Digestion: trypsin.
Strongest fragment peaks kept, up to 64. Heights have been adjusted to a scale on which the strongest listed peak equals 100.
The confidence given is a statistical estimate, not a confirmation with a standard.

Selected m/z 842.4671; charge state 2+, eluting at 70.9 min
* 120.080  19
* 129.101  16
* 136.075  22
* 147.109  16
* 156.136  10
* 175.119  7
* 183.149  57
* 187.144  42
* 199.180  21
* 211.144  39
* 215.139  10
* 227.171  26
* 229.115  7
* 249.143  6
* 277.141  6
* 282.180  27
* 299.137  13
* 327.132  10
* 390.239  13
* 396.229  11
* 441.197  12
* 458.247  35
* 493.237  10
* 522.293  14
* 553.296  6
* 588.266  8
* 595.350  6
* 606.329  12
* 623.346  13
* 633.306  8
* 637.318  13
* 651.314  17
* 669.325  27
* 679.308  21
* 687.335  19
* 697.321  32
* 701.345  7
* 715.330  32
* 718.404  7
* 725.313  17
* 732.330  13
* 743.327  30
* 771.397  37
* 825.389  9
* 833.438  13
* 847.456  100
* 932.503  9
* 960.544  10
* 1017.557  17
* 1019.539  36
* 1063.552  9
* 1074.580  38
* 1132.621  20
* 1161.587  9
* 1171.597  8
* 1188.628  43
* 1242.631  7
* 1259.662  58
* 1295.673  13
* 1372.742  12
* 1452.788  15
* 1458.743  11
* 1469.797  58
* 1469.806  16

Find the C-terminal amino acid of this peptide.
Residue: lysine (K).

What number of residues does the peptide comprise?
It has 16 residues.

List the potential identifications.
TIPLANGGLPIDDFLK
How sure: 0.99

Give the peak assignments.
120.080 immonium F; 129.101 y1-18; 187.144 a2; 215.139 b2; 282.180 int. PLA; 390.239 y3-17; 441.197 int. PIDD; 522.293 y4; 588.266 int. PIDDF; 637.318 y5; 701.345 int. PIDDFL; 847.456 y7; 960.544 y8; 1017.557 y9; 1074.580 y10; 1171.597 y11-17; 1188.628 y11; 1242.631 y12-17; 1259.662 y12; 1372.742 y13; 1452.788 y14-17; 1469.797 y14

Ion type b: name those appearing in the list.
b2.

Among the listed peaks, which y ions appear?
y4, y5, y7, y8, y9, y10, y11, y12, y13 and y14.

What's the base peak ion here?
Assignment for m/z 847.456: y7, i.e. the last 7 residues (PIDDFLK), charge 1+.

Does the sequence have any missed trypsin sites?
The peptide contains none.